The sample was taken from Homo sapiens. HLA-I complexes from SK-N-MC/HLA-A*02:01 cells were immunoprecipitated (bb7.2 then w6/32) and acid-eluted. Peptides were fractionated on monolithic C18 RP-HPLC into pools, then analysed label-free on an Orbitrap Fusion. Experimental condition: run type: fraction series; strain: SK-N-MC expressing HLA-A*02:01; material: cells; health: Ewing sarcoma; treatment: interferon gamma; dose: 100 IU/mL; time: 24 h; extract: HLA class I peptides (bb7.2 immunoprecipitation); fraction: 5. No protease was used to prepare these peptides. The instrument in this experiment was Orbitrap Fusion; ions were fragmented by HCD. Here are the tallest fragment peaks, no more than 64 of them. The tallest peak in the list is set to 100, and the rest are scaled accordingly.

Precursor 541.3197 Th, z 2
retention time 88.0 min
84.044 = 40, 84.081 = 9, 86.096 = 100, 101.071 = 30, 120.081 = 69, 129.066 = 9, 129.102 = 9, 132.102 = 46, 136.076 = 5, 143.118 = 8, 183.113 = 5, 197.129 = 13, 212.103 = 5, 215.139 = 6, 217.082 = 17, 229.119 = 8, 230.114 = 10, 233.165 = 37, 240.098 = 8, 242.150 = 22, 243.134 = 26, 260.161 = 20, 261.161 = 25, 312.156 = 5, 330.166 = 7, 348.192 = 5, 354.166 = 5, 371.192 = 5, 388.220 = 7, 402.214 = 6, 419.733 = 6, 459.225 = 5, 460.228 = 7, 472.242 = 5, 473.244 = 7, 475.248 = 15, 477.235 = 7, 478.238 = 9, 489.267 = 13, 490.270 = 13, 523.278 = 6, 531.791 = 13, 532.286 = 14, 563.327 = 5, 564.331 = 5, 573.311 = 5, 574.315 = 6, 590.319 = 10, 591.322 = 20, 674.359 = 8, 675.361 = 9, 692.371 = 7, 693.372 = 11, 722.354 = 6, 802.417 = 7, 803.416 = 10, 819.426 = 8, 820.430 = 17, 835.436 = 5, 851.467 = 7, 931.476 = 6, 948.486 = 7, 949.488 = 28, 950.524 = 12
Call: GLIEKFYVI
Est. probability: 0.30
Neutral mass: 1080.625 Da
Matched peaks: 84.044 is imm(E-H2O), 84.081 is imm(K-NH3), 86.096 is imm(L/I), 120.081 is imm(F), 132.102 is y1+, 136.076 is imm(Y), 143.118 is a2+, 851.467 is b7+, 950.524 is b8+
Further peaks fit a co-eluting peptide: FLSELTQQL (2+), giving 260.161 is y2+, 261.161 is b2+, 348.192 is b3+, 388.220 is y3+, 477.235 is b4+, 489.267 is y4+, 590.319 is b5+, 819.426 is b7+